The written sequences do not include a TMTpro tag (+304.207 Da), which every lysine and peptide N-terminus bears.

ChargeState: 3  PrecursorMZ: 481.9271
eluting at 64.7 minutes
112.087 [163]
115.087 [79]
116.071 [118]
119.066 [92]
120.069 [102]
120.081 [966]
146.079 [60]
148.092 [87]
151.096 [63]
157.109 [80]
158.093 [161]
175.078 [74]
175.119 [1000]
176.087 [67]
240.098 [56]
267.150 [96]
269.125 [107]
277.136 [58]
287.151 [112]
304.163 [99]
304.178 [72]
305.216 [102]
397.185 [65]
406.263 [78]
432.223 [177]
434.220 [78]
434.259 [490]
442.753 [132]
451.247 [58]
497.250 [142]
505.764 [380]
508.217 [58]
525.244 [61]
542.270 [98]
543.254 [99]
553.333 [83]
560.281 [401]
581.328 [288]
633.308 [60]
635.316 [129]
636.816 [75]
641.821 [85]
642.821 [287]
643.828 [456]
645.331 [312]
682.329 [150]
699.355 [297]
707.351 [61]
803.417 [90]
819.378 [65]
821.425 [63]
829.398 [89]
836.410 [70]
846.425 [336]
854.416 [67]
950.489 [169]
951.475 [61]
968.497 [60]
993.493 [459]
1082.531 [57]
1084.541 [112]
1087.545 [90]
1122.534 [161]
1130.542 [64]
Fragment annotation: 112.087 = imm. R-NH3 | 120.081 = imm. F | 157.109 = y1-H2O | 158.093 = y1-NH3 | 175.119 = y1 | 304.163 = y2 | 304.178 = internal-FR | 305.216 = intact tag | 406.263 = a1 | 432.223 = y3 | 434.259 = b1 | 442.753 = b4++ | 451.247 = internal-FFR | 497.250 = y7-NH3++ | 505.764 = y7++ | 542.270 = y4-H2O | 543.254 = y4-NH3 | 553.333 = a2 | 560.281 = y4 | 581.328 = b2 | 699.355 = y5-NH3 | 846.425 = y6-NH3 | 993.493 = y7-NH3
Ranked matches:
- EFFRQQER (prob. 0.99)
Modifications: only the fixed ones | Calculated monoisotopic mass: 1442.7591 Da | Backbone bonds with an ion: 6 of 7 | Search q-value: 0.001 | From protein: Drebrin (Dbn1, Q9QXS6) | Taxon: Mus musculus

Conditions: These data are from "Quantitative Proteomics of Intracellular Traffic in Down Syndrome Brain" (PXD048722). Source organism: Mus musculus. Conditions of this sample: strain: Ts65Dn x B6C3F1 offspring; material: cerebral cortex synaptic fraction; extract: Triton-insoluble synaptic fraction. The proteins were cleaved with trypsin. The mass spectrometer was Orbitrap Fusion.